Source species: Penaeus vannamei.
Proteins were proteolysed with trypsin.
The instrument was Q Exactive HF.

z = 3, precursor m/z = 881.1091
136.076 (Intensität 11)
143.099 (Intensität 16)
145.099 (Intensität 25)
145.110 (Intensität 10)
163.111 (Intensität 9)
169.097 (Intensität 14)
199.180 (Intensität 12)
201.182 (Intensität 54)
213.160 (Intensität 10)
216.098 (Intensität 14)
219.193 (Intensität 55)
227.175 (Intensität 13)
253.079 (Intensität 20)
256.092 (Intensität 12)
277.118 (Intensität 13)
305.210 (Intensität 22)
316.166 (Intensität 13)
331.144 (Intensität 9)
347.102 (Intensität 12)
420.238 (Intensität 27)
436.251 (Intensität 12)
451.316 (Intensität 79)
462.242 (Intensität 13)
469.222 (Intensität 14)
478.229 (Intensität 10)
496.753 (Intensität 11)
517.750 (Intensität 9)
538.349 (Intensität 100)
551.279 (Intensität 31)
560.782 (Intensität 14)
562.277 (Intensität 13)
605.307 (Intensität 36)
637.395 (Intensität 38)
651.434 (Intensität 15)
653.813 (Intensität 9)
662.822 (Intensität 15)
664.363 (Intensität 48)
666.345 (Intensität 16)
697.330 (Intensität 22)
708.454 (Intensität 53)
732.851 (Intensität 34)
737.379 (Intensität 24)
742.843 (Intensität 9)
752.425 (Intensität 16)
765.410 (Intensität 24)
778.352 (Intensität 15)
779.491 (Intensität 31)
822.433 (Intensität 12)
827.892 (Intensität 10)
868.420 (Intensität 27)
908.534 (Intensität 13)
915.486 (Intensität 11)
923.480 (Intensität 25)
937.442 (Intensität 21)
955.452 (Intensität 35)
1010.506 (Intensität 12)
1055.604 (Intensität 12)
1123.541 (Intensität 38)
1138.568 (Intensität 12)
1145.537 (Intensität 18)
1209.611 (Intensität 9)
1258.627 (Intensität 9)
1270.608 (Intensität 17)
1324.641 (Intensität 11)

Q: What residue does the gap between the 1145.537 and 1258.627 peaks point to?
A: The spacing comes out at 113.090. That corresponds to leucine or isoleucine (L/I), residue mass 113.084.

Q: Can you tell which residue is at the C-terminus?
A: Lysine (K)

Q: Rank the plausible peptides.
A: (+304.21)-MTEAMSPAFLIDDYDWK(+304.21) (confidence 0.99)

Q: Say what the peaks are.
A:
451.316: y1
637.395: y2
1123.541: b8
955.452: b6
868.420: b5
737.379: b4
305.210: tag ion
937.442: b6-H2O
1145.537: y6
1270.608: b9
752.425: y3
666.345: b3
316.166: int. PAF
436.251: b1
915.486: y4
136.076: Y immonium
1258.627: y7
Probably co-isolated: (+304.21)-NMITGTSQADC(+57.02)AVLIVAAGTGEFEAGISK(+304.21) (4+, m/z 880.71): y2 538.349, y3 651.434, y4 708.454, y5 779.491, y6 908.534, y7 1055.604